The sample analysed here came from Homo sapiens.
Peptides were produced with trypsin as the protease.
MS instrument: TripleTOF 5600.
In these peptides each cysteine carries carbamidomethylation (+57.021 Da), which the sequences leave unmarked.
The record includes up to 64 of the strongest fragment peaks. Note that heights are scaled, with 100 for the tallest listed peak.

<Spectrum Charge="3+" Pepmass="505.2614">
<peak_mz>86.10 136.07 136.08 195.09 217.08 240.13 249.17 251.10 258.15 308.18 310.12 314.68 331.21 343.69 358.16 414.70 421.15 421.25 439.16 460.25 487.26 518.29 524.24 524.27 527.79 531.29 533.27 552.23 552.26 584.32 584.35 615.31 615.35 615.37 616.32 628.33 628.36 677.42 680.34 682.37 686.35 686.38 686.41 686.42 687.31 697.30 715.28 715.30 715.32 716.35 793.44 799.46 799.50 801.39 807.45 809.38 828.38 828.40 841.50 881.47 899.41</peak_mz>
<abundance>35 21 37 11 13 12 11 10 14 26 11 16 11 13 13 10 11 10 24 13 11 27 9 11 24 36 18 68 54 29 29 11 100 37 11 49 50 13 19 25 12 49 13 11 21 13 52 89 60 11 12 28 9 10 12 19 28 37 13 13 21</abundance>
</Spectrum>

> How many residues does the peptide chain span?
Length: 14 residues.

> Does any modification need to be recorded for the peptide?
No modifications to list.

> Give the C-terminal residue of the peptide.
The residue is lysine (K).

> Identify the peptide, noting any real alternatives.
{"HGDEIYIAPSGVQK": "confident, 99%"}

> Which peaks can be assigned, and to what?
* 195.09 = b2
* 258.15 = y2-NH3
* 310.12 = b3
* 343.69 = y7(2+)
* 358.16 = b6(2+)
* 414.70 = b7(2+)
* 421.15 = b4-H2O
* 439.16 = b4
* 518.29 = y5
* 552.23 = b5
* 615.35 = y6
* 680.34 = y13-NH3(2+)
* 686.38 = y7
* 687.31 = a6
* 697.30 = b6-H2O
* 715.30 = b6
* 799.46 = y8
* 828.40 = b7
* 899.41 = b8

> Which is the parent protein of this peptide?
Methylthioribulose-1-phosphate dehydratase (APIP, Q96GX9), residues 52 to 65.

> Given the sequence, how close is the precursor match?
The m/z should be 505.2597 in theory, so the error is +3.4 ppm.